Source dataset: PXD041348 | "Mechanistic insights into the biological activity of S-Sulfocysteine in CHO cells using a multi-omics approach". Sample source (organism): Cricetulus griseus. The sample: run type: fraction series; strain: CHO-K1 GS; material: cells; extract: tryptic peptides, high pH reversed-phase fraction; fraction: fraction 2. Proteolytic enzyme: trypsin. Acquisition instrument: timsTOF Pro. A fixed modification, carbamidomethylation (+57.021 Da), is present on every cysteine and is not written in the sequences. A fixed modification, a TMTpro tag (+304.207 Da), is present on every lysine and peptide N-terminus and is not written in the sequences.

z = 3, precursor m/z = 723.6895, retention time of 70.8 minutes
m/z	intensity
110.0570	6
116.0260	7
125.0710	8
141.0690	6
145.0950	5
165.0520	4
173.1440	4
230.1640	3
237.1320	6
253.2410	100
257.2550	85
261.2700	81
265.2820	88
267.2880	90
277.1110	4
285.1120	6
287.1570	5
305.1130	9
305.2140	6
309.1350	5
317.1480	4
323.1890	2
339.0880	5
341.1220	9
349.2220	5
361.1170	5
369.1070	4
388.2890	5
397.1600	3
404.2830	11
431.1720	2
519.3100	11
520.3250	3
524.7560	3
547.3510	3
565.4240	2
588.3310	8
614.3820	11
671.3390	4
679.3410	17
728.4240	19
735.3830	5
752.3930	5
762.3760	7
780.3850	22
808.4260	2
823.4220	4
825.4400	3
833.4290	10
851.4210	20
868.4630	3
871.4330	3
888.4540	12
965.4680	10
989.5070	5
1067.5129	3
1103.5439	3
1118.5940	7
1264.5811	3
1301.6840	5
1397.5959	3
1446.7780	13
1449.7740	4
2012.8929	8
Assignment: VDCTANTNTCNKY
How sure: near certain, 99%
Runners-up: none
Formula: C77[13C]14H147N21[15N]4O31S2
Matched intensity: 20%
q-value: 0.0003
Specificity: one end was not made by the enzyme
Residues whose order the peaks leave open: K12-Y13
Matched peaks: cleaved tag (305.2140), b1 (404.2830), b2 (519.3100), y2 (614.3820), b3 (679.3410), y3 (728.4240), a4 (752.3930), b4-H2O (762.3760), b4 (780.3850), b5 (851.4210), y4-NH3 (871.4330), y4 (888.4540), b6 (965.4680), y5 (989.5070), y6 (1103.5439), b9-NH3 (1264.5811)